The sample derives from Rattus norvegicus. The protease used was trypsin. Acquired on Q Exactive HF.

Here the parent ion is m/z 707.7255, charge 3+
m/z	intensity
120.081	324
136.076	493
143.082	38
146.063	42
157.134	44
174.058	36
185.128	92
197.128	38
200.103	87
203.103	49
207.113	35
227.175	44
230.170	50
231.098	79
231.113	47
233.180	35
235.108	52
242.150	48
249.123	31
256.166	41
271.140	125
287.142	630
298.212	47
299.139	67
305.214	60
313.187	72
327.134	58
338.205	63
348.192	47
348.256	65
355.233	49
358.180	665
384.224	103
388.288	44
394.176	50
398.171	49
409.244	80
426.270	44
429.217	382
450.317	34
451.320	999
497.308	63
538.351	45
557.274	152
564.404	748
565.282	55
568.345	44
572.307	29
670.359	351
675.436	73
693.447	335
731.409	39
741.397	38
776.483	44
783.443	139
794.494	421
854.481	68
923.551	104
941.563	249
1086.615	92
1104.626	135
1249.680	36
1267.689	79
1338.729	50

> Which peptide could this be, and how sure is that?
[Acetyl]-MIAAQLLAYYFTELK[TMTpro] (prob. 99%)

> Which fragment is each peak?
Imm-F (120.081) | Imm-Y (136.076) | internal AA (143.082) | a1 (146.063) | internal IA-CO (157.134) | b1 (174.058) | internal IA (185.128) | internal AQ (200.103) | internal TE-CO (203.103) | internal AY-CO (207.113) | internal LL (227.175) | internal TE (231.098) | internal FT-H2O (231.113) | internal AY (235.108) | internal QL (242.150) | internal FT (249.123) | internal IAA (256.166) | internal AAQ (271.140) | b2 (287.142) | internal LLA (298.212) | internal YY-CO (299.139) | whole tag (305.214) | internal AQL (313.187) | internal YY (327.134) | internal LAY (348.192) | internal QLL (355.233) | b3 (358.180) | internal IAAQ (384.224) | internal AYY (398.171) | internal AQLL (426.270) | b4 (429.217) | y1 (451.320) | b5 (557.274) | y2 (564.404) | b6 (670.359) | y3-H2O (675.436) | y3 (693.447) | y4-H2O (776.483) | b7 (783.443) | y4 (794.494) | b8 (854.481) | y5-H2O (923.551) | y5 (941.563) | y6-H2O (1086.615) | y6 (1104.626) | y7-H2O (1249.680) | y7 (1267.689) | y8 (1338.729)

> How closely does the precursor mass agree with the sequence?
That is an error of -0.3 ppm, since the calculated m/z is 707.7257.